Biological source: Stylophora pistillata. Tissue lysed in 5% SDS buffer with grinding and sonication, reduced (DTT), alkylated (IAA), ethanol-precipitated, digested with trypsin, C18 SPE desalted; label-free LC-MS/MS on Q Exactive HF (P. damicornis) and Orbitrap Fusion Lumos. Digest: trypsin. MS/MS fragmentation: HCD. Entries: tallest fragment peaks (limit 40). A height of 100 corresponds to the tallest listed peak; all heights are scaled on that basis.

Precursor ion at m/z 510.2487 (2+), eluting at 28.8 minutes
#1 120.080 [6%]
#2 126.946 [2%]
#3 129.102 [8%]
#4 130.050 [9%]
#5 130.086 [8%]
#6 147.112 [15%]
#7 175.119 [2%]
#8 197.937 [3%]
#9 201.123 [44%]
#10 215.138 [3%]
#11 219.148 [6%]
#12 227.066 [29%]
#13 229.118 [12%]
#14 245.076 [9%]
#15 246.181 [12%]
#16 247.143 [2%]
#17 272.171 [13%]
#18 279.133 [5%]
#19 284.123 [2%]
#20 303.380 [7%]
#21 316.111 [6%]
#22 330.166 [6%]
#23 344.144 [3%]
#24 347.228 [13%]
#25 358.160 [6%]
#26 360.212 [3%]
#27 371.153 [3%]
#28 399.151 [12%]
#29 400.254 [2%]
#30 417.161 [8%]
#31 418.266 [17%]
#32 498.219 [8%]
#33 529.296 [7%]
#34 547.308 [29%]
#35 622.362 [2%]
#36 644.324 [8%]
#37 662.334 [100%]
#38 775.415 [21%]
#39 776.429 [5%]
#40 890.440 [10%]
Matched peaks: {"129.102": "y_1-H2O", "130.050": "b_1", "130.086": "y_1-NH3", "147.112": "y_1", "201.123": "y_4-NH3++", "227.066": "b_2-H2O", "229.118": "int. DL", "245.076": "b_2", "246.181": "y_2", "316.111": "int. DEA", "330.166": "a_3", "344.144": "int. DLD", "347.228": "y_3", "358.160": "b_3", "400.254": "y_4-H2O", "417.161": "int. DEAT", "418.266": "y_4", "529.296": "y_5-H2O", "547.308": "y_5", "644.324": "y_6-H2O", "662.334": "y_6", "775.415": "y_7", "890.440": "y_8"}
Assignment: [Acetyl]-SDLDEATVK
ID confidence: high, 99%
PTMs: acetylation on the N-terminus | Theoretical neutral mass: 1018.4819 Da | Precursor error: +1.0 ppm | Bonds covered: 8 of 8 | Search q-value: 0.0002 | Residues whose order the peaks leave open: none